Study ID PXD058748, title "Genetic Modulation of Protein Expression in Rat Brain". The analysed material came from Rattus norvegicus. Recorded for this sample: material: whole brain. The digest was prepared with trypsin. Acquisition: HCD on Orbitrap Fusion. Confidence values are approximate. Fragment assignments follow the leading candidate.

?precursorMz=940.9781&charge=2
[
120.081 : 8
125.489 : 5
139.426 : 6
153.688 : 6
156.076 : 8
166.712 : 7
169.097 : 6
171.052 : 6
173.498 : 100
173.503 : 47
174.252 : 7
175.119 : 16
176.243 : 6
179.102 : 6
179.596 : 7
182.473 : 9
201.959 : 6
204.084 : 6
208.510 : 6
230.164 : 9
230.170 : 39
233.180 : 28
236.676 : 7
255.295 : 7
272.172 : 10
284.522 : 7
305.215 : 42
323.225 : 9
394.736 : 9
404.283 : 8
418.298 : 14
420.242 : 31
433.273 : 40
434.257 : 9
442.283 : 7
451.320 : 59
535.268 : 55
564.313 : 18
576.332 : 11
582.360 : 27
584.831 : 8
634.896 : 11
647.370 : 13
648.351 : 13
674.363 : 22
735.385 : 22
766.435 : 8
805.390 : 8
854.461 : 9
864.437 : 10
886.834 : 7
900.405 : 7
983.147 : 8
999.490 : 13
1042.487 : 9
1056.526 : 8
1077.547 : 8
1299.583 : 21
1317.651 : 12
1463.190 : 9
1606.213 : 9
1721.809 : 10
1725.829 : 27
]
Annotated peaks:
120.081 imm. F
305.215 cleaved tag
420.242 b1
451.320 y1
535.268 b2
582.360 y2
648.351 b3
735.385 b4
864.437 b5-H2O
999.490 y5
1042.487 b6
1299.583 b8
Ranked matches:
#1 [TMTpro]-DDLSFC[Carbamidomethyl]QEMK[TMTpro] (probable, 90%)
Mods: a TMTpro tag on the N-terminus, carbamidomethylation on C6 and a TMTpro tag on K10
Mass error: +5.9 ppm
Bond coverage: 8 of 9
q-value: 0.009
Protein: Neurofibromin (Nf1, P97526)
Precursor neutral mass: 1879.942 Da